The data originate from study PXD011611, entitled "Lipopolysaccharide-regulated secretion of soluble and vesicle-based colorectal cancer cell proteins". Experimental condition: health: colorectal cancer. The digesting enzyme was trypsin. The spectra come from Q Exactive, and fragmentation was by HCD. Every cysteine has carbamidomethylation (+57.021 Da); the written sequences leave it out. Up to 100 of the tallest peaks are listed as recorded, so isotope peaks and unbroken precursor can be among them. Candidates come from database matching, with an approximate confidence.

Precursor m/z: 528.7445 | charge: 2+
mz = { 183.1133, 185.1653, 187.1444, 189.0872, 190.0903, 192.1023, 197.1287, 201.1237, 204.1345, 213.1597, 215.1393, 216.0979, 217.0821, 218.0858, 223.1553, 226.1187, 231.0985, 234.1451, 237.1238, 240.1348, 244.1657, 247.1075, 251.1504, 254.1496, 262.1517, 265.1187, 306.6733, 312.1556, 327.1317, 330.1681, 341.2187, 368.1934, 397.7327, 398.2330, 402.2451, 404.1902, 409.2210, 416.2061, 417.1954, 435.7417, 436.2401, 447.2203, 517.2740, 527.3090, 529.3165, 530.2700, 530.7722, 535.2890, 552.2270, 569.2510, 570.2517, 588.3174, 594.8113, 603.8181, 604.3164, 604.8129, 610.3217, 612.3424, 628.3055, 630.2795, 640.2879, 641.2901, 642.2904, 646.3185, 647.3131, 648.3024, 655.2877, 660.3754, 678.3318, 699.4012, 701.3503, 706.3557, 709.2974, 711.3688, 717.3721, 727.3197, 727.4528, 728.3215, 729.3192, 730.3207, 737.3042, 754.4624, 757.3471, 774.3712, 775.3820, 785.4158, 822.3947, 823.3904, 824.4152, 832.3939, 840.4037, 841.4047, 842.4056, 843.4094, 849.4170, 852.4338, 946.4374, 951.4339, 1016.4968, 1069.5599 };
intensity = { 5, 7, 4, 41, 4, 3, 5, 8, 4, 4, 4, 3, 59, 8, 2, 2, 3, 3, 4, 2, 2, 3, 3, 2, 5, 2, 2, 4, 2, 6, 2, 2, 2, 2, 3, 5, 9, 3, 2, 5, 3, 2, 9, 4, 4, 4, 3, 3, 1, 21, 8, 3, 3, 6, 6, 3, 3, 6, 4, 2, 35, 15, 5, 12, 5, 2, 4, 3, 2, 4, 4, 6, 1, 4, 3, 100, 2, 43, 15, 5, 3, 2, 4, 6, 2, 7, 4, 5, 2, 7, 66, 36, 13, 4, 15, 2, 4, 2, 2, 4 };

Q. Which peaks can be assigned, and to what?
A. 183.1133 (int(LS-H2O)), 189.0872 (a2), 190.0903 (a2 M+1), 201.1237 (int(LS)), 217.0821 (b2), 218.0858 (b2 M+1), 262.1517 (y2), 312.1556 (b3-H2O), 330.1681 (b3), 409.2210 (y3), 417.1954 (b4), 552.2270 (y4-NH3), 569.2510 (y4), 570.2517 (y4 M+1), 640.2879 (y5), 641.2901 (y5 M+1), 642.2904 (y5 M+2), 727.3197 (y6), 728.3215 (y6 M+1), 729.3192 (y6 M+2), 730.3207 (y6 M+3), 822.3947 (y7-H2O), 840.4037 (y7), 841.4047 (y7 M+1), 842.4056 (y7 M+2), 843.4094 (y7 M+3), 951.4339 (y8-H2O)

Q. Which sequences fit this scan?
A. SELSACFSR
ID confidence: near certain
Other contenders: nothing close

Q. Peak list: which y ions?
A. y2, y3, y4, y5, y6 and y7.

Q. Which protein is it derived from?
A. BMP and activin membrane-bound inhibitor homolog (BAMBI, Q13145), residues 46 to 54.